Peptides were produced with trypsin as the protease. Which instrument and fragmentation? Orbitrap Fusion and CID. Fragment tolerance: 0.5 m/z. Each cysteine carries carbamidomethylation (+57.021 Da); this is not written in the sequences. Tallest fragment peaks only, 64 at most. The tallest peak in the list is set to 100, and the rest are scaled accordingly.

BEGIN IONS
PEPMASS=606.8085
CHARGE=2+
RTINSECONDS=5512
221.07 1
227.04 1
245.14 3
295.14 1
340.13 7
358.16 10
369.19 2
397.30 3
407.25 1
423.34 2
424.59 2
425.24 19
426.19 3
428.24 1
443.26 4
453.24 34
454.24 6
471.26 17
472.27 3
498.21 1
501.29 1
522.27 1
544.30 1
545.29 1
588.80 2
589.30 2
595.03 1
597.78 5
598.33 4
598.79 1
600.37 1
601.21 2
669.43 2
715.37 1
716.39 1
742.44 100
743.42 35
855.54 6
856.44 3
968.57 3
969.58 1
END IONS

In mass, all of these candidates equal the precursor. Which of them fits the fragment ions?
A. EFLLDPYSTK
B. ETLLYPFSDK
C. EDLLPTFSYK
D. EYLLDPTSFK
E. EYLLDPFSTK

C.

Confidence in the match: 99%
Annotated peaks:
y6: 742.44
y6 13C: 743.42
b4-H2O: 453.24
b4: 471.26
b3: 358.16
b3-H2O: 340.13
y7: 855.54
parent-H2O++: 597.78
a4: 443.26
b4 13C: 472.27
y8: 968.57
y3: 397.30
b2: 245.14
y7 13C: 856.44
b6: 669.43
y8 13C: 969.58
y4: 544.30